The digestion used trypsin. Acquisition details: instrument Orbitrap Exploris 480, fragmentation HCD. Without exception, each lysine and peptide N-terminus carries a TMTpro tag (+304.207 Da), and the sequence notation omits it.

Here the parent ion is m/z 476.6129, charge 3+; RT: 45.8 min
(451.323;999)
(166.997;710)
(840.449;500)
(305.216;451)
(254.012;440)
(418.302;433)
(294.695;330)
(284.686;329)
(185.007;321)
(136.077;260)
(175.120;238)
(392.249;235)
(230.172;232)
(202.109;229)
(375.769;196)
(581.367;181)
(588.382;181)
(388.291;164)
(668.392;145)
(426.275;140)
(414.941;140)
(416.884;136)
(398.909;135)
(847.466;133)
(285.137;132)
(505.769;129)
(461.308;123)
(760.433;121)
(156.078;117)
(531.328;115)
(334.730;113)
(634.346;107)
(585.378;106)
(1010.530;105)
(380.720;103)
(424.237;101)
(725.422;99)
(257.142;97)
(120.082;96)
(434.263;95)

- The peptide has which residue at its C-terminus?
  Lysine (K)

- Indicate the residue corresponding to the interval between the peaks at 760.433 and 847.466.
  The gap is 87.033, which matches serine (S), residue mass 87.032.

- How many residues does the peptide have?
  Length: 7 residues.

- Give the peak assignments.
  451.323 → y1 +K
588.382 → y2 +H
294.695 → y2 2+
760.433 → y4 +GD
380.720 → y4 2+
847.466 → y5 +S
424.237 → y5 2+
1010.530 → y6 +Y
505.769 → y6 2+
418.302 → b1 +L
581.367 → b2 +Y
668.392 → b3 +S
725.422 → b4 +G
840.449 → b5 +D
136.077 → immonium Y
305.216 → intact tag

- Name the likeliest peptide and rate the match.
  1) LYSGDHK: 99%

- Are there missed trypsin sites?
  Missed cleavages: none.

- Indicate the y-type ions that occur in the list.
  y1, y2, y4, y5 and y6.

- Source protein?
  UBX domain-containing protein 2B (Ubxn2b, Q0KL01), residues 64 to 70.

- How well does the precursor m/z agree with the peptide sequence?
  Using the theoretical m/z of 476.6095, one obtains an error of +7.2 ppm.